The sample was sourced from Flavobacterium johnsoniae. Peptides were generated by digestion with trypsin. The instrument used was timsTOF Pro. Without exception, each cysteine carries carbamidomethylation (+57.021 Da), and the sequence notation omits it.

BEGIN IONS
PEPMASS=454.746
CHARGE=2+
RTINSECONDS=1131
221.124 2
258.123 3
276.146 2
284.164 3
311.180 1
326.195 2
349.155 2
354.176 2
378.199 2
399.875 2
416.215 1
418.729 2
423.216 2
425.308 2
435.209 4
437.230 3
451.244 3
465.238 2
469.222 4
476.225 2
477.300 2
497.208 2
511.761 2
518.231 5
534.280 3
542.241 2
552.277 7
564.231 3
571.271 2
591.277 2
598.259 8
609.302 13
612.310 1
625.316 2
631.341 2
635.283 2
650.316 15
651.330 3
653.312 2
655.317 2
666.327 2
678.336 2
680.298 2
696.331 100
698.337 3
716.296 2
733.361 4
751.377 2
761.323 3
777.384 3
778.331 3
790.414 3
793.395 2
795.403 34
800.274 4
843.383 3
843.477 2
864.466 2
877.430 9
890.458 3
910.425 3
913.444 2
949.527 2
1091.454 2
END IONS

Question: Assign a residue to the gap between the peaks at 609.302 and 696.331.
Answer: The gap equals 87.029 and corresponds to serine (S), which has a residue mass of 87.032.

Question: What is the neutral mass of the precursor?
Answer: That works out to 907.477 Da: (m/z − 1.00728) × 2.

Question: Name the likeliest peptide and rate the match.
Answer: IVSGTFER
Assignment confidence: very high, 98%

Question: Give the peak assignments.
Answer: 552.28 (y(4)); 591.28 (y(5)-H2O); 609.30 (y(5)); 696.33 (y(6)); 777.38 (y(7)-H2O); 795.40 (y(7))

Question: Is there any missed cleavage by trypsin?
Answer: There are none.

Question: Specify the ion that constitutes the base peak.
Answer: At m/z 696.331 the ion is y(6), which denotes the last 6 residues (SGTFER), charge 1+.